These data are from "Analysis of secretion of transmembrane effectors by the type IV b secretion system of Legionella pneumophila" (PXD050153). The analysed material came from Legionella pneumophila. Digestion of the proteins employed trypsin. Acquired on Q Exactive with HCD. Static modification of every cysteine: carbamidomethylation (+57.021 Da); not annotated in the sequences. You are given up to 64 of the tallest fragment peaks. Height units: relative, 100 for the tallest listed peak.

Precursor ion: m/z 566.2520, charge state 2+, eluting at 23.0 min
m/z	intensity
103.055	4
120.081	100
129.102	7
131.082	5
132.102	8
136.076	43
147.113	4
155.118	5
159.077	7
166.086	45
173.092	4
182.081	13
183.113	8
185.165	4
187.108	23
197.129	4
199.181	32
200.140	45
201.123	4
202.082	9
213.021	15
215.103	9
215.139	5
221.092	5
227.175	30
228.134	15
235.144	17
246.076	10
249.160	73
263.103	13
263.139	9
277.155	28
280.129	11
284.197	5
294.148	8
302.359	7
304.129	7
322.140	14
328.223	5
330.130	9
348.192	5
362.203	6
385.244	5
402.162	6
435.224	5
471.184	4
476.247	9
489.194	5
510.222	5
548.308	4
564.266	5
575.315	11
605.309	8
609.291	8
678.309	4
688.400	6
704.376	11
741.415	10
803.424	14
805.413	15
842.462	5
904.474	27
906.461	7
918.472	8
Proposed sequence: YIATDNSSNF 50%; else YLATDNSSNF 50%
Mass alone cannot separate the I and L versions.
Observed mass: 1130.489 Da
Annotation (best match): 166.086 -> y1 +F; 280.129 -> y2 +N; 277.155 -> b2 +YI; 348.192 -> b3 +A; 564.266 -> b5 +TD; 678.309 -> b6 +N; 263.103 -> y2-NH3; 249.160 -> a2; 402.162 -> internal-ATDN; 120.081 -> immonium F; 136.076 -> immonium Y